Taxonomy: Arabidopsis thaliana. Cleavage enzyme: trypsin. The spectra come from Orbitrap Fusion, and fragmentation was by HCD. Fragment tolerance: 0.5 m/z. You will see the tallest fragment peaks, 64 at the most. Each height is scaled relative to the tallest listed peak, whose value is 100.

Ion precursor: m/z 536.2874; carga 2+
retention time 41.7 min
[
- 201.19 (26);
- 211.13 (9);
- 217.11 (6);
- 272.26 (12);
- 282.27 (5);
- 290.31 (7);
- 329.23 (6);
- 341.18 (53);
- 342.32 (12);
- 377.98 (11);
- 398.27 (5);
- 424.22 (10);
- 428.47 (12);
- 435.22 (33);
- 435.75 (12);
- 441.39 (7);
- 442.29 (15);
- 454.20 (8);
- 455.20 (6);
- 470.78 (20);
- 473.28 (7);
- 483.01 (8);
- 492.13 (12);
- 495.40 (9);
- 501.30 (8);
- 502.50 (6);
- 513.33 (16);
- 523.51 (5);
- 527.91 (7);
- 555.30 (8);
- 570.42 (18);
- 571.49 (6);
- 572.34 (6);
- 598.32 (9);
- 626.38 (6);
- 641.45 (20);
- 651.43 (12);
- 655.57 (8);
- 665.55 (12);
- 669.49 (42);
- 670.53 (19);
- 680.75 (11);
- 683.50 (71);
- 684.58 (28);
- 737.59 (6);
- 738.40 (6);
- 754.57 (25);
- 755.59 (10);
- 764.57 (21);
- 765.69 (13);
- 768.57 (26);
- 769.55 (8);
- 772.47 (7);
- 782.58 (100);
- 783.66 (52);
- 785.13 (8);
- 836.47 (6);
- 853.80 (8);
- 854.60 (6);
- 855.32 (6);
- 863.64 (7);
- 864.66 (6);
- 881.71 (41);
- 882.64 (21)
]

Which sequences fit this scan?
LPAGDTAGVVTA (0.99)

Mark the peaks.
290.31 = y3, 211.13 = b2, 282.27 = b3, 454.20 = b5, 555.30 = b6, 626.38 = b7, 683.50 = b8, 782.58 = b9, 881.71 = b10, 272.26 = y3-H2O, 428.47 = y5-H2O, 772.47 = y9-H2O, 665.55 = b8-H2O, 764.57 = b9-H2O, 863.64 = b10-H2O, 655.57 = a8, 684.58 = b8 iso1, 765.69 = b9-H2O iso1, 783.66 = b9 iso1, 882.64 = b10 iso1

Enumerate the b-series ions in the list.
b2, b3, b5, b6, b7, b8, b9 and b10.